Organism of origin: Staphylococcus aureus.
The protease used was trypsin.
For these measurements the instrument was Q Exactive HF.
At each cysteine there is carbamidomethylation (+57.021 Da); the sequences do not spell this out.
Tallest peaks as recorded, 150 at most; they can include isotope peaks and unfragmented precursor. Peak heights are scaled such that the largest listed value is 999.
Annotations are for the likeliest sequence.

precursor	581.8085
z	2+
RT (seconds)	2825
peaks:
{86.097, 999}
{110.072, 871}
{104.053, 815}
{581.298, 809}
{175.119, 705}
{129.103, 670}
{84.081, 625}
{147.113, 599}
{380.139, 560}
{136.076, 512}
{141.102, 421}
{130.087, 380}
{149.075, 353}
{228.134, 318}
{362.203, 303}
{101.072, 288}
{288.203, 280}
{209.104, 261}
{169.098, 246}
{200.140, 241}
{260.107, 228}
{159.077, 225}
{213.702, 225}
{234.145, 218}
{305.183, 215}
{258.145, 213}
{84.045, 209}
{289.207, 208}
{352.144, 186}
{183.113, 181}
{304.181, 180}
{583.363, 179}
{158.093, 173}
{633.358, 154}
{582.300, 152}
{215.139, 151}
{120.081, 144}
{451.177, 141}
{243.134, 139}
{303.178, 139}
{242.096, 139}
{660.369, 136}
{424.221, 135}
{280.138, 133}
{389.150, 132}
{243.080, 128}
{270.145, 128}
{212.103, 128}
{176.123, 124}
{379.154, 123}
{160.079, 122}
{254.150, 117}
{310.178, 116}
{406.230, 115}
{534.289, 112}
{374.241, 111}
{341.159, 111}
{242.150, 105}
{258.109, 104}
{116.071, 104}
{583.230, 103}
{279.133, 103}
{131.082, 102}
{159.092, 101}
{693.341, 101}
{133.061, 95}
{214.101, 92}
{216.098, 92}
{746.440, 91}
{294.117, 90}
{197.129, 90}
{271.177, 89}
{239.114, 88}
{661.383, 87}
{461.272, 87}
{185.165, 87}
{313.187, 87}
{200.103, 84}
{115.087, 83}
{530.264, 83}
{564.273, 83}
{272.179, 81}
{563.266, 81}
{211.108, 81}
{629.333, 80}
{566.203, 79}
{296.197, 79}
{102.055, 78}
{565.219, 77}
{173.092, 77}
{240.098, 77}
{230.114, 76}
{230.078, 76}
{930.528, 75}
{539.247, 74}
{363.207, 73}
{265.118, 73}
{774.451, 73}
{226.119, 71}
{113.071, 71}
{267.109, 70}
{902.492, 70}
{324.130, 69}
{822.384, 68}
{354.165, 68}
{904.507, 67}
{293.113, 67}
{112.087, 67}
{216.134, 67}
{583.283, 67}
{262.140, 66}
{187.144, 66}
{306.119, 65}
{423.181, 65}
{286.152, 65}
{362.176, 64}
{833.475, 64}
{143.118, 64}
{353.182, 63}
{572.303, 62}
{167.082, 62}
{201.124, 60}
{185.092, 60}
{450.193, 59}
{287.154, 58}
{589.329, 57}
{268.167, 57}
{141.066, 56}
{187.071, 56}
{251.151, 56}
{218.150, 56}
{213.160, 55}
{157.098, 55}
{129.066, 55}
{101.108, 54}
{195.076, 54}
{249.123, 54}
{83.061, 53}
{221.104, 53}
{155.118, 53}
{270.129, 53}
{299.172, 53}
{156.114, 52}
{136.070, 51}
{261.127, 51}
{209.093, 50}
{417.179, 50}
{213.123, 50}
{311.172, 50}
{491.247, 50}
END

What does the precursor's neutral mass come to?
Neutral mass: 1161.602 Da; formula: (m/z − 1.00728) × 2.

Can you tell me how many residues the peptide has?
A total of 11 residues.

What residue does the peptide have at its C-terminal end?
Lysine, symbol K.

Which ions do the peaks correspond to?
147.113: y1, 234.145: y2, 305.183: y3, 406.230: y4, 534.289: y5, 633.358: y6, 746.440: y7, 169.098: b2, 270.145: b3, 417.179: b4, 530.264: b5, 629.333: b6, 129.103: y1-H2O, 130.087: y1-NH3, 216.134: y2-H2O, 930.528: y9-CH4SO, 353.182: b4-CH4SO, 141.102: a2, 242.150: a3, 362.176: internal-TM[Oxidation]L, 84.045: imm(Q-NH3), 84.081: imm(K-NH3), 86.097: imm(L/I), 101.072: imm(Q), 101.108: imm(K), 104.053: imm(M)

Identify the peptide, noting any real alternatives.
PATM[Oxidation]LVQTASK
P(correct): 0.99

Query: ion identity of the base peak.
The signal at m/z 86.097 is annotated imm(L/I): the immonium ion of leucine or isoleucine.

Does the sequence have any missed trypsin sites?
None present.